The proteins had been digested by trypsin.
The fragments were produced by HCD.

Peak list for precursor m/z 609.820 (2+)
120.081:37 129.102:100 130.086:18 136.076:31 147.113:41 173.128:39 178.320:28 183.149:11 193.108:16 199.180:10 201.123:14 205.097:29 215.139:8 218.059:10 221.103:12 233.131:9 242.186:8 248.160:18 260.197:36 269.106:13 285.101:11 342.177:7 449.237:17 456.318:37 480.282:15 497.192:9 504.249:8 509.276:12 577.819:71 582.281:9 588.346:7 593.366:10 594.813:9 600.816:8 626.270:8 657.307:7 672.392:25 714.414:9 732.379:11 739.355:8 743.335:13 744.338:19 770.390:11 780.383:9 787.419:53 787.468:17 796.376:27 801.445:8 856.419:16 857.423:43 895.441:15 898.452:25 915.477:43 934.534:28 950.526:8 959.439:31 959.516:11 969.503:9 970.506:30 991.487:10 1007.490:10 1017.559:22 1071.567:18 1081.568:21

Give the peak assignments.
147.113 -> y1+ +K; 260.197 -> y2+ +L; 456.318 -> y4+ +PV; 672.392 -> y6+ +SE; 787.419 -> y7+ +D; 915.477 -> y8+ +Q; 1071.567 -> y10+ +GV; 205.097 -> b2+ +FG; 959.439 -> b9+; 129.102 -> y1-H2O+; 130.086 -> y1-NH3+; 242.186 -> y2-H2O+; 770.390 -> y7-NH3+; 898.452 -> y8-NH3+; 449.237 -> y8-H2O++; 600.816 -> parent-H2O++; 120.081 -> immonium F

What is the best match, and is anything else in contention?
FGVQDSEPVLK
Certainty: 0.99

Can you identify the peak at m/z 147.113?
m/z 147.113 is labelled y1+, which refers to the last residue (K), charge 1+.

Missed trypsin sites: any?
None were missed.

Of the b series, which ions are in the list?
b2 and b9.

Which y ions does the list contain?
y1, y2, y4, y6, y7, y8 and y10.